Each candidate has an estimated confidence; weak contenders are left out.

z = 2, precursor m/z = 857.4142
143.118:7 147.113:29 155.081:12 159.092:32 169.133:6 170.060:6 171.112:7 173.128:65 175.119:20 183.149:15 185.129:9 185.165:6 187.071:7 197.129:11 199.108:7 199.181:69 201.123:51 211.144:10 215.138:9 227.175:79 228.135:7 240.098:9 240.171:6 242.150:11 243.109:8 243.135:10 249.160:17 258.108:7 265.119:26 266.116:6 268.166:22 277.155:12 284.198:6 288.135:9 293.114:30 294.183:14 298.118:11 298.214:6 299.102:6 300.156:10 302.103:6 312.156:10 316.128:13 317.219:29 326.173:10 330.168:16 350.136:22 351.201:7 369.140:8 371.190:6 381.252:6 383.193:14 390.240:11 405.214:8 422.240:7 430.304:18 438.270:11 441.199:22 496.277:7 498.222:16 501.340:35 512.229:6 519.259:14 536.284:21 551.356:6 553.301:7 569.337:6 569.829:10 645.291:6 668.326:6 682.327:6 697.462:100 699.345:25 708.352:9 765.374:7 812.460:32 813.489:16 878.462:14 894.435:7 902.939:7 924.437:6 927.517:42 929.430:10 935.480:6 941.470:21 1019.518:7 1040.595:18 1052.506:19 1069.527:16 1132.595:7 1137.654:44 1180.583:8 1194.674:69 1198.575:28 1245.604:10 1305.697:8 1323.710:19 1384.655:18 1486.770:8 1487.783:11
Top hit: SLEWEQELYNQFK 99%
Modifications: none | Precursor error: +5.4 ppm | Share of listed intensity explained: 26% | Backbone bonds with an ion: 10 of 12 | Measured neutral mass: 1712.814 Da | Residues whose order the peaks leave open: S1-L2, E7-L8
Fragment matches:
- y1, 147.113
- W immonium, 159.092
- a2, 173.128
- b2, 201.123
- y2-NH3, 277.155
- y2, 294.183
- b3-H2O, 312.156
- b3, 330.168
- int. QEL, 371.190
- y3-NH3, 405.214
- y3, 422.240
- y4-NH3, 519.259
- y4, 536.284
- b5, 645.291
- y5-NH3, 682.327
- y5, 699.345
- y7-NH3, 924.437
- y7, 941.470
- y8-NH3, 1052.506
- y8, 1069.527
- y9, 1198.575
- y10, 1384.655

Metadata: Proteolytic enzyme: trypsin. The spectra were recorded on Orbitrap Fusion Lumos.